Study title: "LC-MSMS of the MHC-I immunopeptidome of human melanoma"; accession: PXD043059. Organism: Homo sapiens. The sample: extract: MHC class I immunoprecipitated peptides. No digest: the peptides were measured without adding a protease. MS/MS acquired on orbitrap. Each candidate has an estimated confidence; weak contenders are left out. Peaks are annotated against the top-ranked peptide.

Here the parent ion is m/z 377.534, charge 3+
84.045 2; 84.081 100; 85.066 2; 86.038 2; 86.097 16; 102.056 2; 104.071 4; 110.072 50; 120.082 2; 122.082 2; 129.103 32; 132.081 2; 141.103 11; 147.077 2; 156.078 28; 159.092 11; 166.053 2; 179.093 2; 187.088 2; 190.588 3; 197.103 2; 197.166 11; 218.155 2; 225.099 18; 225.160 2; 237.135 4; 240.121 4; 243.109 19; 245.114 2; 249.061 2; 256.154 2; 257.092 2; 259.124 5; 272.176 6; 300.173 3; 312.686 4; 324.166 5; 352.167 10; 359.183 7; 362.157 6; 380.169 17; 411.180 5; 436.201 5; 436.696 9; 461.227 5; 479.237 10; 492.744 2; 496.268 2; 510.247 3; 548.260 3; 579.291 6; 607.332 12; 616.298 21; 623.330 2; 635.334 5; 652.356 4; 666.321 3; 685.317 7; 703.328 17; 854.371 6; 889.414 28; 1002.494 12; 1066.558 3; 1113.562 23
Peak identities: imm. K-NH3 at 84.081 | imm. H at 110.072 | y7 at 889.414 | y1 at 156.078 | y5 at 616.298 | y2 at 243.109 | y2-H2O at 225.099 | y6 at 703.328 | y3 at 380.169 | imm. L/I at 86.097 | y8 at 1002.494 | imm. W at 159.092 | y6^2+ at 352.167 | y4 at 479.237 | y6-H2O at 685.317 | y3-H2O at 362.157 | internal IW-CO at 272.176 | y4-H2O at 461.227 | internal SHV at 324.166 | y7-H2O^2+ at 436.201 | b5-NH3 at 635.334 | internal WSH at 411.180 | b5 at 652.356 | internal HV at 237.135 | y4^2+ at 240.121 | y3^2+ at 190.588 | internal IW at 300.173 | internal WSHV at 510.247 | y8-H2O^2+ at 492.744 | b2-NH3 at 225.160
Interpretation: KIWSHVHSH [very high, 99%]
Intensity explained: 71%
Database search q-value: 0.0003
Organism: Homo sapiens